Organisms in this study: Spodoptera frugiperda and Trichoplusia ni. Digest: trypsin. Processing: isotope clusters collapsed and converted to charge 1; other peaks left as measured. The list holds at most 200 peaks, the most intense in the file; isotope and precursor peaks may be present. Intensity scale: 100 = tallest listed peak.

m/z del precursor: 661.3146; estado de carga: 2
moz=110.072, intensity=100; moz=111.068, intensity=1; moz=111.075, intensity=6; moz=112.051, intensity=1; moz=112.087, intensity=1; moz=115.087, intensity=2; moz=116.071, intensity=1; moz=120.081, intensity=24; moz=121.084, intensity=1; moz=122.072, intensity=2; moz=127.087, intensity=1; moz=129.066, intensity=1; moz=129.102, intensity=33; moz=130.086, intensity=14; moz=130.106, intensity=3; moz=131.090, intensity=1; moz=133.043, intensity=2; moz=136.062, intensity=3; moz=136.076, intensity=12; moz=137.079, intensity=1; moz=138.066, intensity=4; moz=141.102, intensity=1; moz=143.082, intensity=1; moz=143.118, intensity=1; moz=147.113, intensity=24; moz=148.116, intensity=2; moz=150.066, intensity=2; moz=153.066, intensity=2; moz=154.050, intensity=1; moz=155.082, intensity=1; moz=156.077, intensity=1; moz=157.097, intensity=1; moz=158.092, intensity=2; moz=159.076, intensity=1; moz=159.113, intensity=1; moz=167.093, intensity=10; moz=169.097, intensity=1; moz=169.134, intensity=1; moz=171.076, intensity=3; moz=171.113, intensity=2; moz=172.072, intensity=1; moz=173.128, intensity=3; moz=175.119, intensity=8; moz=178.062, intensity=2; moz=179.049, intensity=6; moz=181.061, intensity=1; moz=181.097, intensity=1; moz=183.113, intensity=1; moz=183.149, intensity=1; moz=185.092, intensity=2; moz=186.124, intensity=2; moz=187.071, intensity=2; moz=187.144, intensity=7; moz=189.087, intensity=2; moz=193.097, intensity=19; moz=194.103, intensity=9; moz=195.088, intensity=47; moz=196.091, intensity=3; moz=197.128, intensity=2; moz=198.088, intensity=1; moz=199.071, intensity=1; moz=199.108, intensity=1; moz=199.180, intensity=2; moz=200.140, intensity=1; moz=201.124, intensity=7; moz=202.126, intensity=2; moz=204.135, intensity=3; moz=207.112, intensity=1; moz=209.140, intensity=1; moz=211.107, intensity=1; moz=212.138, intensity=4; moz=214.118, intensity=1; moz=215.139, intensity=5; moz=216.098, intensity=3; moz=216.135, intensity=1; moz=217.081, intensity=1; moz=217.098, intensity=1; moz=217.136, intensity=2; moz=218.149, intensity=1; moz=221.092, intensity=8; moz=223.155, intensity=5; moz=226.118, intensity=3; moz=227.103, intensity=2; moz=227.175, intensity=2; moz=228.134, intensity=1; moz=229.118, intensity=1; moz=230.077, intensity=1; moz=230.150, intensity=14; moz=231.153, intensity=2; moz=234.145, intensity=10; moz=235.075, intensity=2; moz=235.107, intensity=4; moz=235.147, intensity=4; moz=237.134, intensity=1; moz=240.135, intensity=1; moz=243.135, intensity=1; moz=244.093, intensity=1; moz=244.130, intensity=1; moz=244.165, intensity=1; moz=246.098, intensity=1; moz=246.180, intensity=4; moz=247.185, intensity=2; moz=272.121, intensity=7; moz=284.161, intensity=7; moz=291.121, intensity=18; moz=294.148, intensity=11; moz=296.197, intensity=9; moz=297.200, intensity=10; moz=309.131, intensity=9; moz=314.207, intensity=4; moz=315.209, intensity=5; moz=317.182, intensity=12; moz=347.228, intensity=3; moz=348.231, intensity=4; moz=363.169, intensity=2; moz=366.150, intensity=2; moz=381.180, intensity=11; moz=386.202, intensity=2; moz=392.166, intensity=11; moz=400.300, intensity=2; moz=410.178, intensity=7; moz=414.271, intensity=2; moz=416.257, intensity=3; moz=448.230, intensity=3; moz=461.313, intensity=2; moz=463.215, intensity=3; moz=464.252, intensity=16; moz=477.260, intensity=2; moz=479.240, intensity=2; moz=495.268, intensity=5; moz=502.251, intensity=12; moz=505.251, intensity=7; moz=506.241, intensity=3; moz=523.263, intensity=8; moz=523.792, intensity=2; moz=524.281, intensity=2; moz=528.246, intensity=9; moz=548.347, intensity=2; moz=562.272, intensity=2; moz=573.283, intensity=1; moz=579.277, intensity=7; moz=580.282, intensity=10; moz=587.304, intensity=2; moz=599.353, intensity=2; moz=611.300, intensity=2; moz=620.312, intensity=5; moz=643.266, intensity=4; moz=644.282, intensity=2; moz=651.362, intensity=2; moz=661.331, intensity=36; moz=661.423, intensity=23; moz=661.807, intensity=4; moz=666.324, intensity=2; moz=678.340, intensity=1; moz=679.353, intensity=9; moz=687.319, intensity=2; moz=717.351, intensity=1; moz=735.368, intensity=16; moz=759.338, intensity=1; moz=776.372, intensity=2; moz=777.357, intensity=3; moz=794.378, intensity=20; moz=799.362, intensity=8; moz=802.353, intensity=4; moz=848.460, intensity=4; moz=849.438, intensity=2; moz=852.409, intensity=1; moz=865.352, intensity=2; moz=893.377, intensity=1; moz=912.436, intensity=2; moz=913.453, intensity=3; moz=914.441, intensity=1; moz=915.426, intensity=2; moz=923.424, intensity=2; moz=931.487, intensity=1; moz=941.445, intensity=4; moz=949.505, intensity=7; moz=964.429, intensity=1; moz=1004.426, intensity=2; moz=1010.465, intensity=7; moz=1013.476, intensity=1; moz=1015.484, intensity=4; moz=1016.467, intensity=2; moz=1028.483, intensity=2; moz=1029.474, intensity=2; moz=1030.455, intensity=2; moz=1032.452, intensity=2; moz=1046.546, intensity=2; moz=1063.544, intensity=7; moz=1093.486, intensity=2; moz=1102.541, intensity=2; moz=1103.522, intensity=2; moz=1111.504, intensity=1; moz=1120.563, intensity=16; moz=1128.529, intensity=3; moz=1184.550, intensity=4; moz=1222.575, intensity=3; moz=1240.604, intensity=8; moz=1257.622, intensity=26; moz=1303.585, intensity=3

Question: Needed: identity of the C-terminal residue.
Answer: Residue: lysine (K).

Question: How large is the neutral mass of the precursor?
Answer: Result 1320.615 Da; calc: (m/z − 1.00728) × 2.

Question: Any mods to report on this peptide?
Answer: Yes, it is modified: oxidation on M11.

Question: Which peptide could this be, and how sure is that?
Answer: HGNTIGVDFSM[Oxidation]K, 99%

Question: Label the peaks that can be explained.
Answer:
  110.072 immonium H
  195.088 b(2)+
  129.102 y(1)-H2O+
  120.081 immonium F
  147.113 y(1)+
  794.378 b(8)+
  291.121 b(3)-H2O+
  464.252 y(4)-CH4SO+
  1120.563 y(11)-CH4SO+
  735.368 y(7)-CH4SO+
  230.150 y(2)-CH4SO+
  130.086 y(1)-NH3+
  317.182 y(3)-CH4SO+
  392.166 b(4)-H2O+
  294.148 y(2)+
  381.180 y(3)+
  580.282 b(6)+
  167.093 a(2)+
  309.131 b(3)+
  679.353 b(7)+
  528.246 y(4)+
  799.362 y(7)+
  523.263 b(5)+
  187.144 int(TI-CO)
  505.251 b(5)-H2O+
  410.178 b(4)+
  579.277 y(5)-CH4SO+
  1063.544 y(10)-CH4SO+
  949.505 y(9)-CH4SO+
  1010.465 b(10)-H2O+
  111.075 immonium H isotope
  495.268 a(5)+
  215.139 int(TI)
  941.445 b(9)+
  1184.550 y(11)+
  235.107 int(FS)
  196.091 b(2)+ isotope
  506.241 b(5)-NH3+
  777.357 b(8)-NH3+
  130.106 y(1)-H2O+ isotope
  913.453 a(9)+
  216.098 int(NT)
  776.372 b(8)-H2O+
  363.169 y(3)-H2O+
  1028.483 b(10)+
  562.272 b(6)-H2O+
  197.128 int(TI-H2O)
  235.075 int(SM[Oxidation])
  386.202 int(GNTI)
  171.113 int(IG)
  148.116 y(1)+ isotope
  231.153 y(2)-CH4SO+ isotope
  121.084 immonium F isotope
  217.098 int(FS-H2O)
  678.340 y(6)-CH4SO+
  172.072 int(GN)
  131.090 y(1)-NH3+ isotope
  157.097 int(GV)
  207.112 int(FS-CO)
  198.088 int(NT-H2O)
  143.118 int(IG-CO)

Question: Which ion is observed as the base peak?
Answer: At m/z 110.072 the ion is immonium H, which denotes the immonium ion of histidine.